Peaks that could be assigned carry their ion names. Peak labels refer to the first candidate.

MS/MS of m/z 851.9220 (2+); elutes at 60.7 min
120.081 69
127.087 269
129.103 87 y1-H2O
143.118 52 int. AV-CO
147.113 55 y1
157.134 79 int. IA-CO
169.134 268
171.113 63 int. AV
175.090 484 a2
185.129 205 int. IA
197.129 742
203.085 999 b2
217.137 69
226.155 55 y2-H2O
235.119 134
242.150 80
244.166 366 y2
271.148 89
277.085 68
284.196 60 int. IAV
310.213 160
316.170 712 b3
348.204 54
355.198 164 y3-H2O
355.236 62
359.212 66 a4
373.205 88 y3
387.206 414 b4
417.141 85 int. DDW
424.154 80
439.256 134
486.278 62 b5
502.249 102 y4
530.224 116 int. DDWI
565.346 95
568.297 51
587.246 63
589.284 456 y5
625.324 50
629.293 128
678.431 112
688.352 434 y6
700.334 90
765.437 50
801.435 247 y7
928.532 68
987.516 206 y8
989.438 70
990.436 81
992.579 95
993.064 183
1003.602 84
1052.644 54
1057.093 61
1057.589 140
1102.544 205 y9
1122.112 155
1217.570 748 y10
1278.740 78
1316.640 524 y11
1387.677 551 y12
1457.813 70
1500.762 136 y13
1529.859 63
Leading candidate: AMIAVDDWIVSEEPK (99%)
Mods: none; Molecular formula: C76H119N17O25S; Precursor error: +0.6 ppm; Backbone bonds with an ion: 13 of 14; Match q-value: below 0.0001; Source protein: DNA polymerase I (polA, A0A6L9JLA7); Species: Photorhabdus laumondii; Observed mass: 1701.829 Da

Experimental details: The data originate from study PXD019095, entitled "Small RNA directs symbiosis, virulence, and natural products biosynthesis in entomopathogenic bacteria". The analysed material came from Photorhabdus laumondii. Enzyme used for proteolysis: trypsin. Tandem mass spectra were obtained on Q Exactive.